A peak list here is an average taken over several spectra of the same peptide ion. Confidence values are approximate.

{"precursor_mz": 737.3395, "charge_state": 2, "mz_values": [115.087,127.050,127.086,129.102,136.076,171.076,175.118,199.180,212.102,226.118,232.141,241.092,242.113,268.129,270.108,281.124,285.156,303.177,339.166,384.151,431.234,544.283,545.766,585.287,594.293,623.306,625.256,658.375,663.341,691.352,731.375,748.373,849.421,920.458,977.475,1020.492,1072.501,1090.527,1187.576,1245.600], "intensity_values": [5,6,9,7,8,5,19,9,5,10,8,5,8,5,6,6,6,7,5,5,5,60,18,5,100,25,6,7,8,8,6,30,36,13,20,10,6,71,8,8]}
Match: GDGGPP(diox)GATGFPGAAGR [very likely, 90%]
Modified residues: dioxidation on P6; Monoisotopic mass: 1472.6644 Da; Explained intensity: 44%; Cleavages seen: 6 of 16
Fragment assignments:
y1 175.118
internal-GGP 212.102
internal-PGA 226.118
y2 232.141
y3 303.177
b5 384.151
y5 431.234
y12++ 545.766
y13-H2O++ 585.287
y13++ 594.293
y12 1090.527
y13 1187.576

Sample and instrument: Organism of origin: Escherichia coli. Fragmented using HCD.